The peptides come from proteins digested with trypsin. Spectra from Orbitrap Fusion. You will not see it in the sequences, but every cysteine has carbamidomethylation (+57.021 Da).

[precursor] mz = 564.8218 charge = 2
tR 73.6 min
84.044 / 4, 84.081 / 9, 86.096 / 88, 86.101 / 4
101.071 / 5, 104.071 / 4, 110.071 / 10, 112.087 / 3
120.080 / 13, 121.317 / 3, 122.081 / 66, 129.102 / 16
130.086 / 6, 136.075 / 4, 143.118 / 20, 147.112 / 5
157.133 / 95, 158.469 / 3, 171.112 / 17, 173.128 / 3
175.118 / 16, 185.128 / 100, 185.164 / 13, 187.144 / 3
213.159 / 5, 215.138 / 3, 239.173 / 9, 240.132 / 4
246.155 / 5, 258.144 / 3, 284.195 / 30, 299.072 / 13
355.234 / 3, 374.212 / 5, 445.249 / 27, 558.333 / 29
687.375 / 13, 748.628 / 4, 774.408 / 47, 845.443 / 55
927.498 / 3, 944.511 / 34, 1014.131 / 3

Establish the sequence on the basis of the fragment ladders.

Precursor m/z 564.8218 at 2+ works out to 1127.629 Da neutral mass.

y series (read from the C-terminus; start 19.018, water plus a proton):
y1 175.118: +156.100 = R
y2 246.155: +71.037 = A
y3 374.212: +128.057 = Q
y4 445.249: +71.037 = A
y5 558.333: +113.084 = L/I
y6 687.375: +129.042 = E
y7 774.408: +87.033 = S
y8 845.443: +71.035 = A
y9 944.511: +99.068 = V
Between the last y ion and the whole peptide (MH+): 184.13 = a mass that would fit A + L/I

b ladder as read from the N-terminus, with a proton (1.007) as the base:
b2 185.128: +184.121 = a mass that would fit A + L/I
b3 284.195: +99.067 = V
b4 355.234: +71.039 = A

So far the sequence reads <184.121>VASELAQAR, with masses in place of the unread parts. L is written for L/I.

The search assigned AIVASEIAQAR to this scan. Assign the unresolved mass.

- AI: calculated 184.121, observed 184.121
Its calculated mass is 1127.630 Da, and the precursor gives 1127.629.

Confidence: 99%
Matched peaks: 175.118 y1+ | 246.155 y2+ | 374.212 y3+ | 445.249 y4+ | 558.333 y5+ | 687.375 y6+ | 774.408 y7+ | 845.443 y8+ | 944.511 y9+ | 185.128 b2+ | 284.195 b3+ | 355.234 b4+ | 157.133 a2+ | 143.118 internal-VA-CO | 171.112 internal-VA | 185.164 internal-IV-CO | 213.159 internal-IV | 240.132 internal-VAS-H2O | 258.144 internal-VAS | 84.044 Imm-E-H2O | 86.096 Imm-L/I | 101.071 Imm-Q | 112.087 Imm-R-NH3